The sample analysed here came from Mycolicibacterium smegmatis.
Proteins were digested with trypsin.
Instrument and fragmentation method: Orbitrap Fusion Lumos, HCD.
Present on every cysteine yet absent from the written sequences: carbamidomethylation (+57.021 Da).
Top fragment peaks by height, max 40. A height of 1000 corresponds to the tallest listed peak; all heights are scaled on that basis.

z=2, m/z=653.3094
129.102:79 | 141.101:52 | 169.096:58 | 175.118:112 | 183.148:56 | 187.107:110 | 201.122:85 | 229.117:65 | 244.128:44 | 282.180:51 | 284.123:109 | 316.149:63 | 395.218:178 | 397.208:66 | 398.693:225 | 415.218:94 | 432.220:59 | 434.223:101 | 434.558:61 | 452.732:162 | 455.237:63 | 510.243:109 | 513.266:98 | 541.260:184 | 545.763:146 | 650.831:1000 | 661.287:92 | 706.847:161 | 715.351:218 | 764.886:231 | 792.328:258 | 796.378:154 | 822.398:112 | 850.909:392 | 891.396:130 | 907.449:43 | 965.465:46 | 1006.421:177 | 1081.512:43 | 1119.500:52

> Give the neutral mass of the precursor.
It is 1304.604 Da, since (m/z − 1.00728) × 2 gives that value.

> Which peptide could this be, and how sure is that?
VSLDVMNDEQR (very high)

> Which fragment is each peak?
b2-H2O (169.10), y1 (175.12), b2 (187.11), b3-H2O (282.18), internal SLD (316.15), b4-H2O (397.21), b4 (415.22), y3 (432.22), y5 (661.29), y6 (792.33), y7 (891.40), y8 (1006.42), y9 (1119.50)

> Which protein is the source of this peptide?
Iron-sulfur cluster carrier protein (MSMEG_5068, A0R2D0), residues 80 to 90.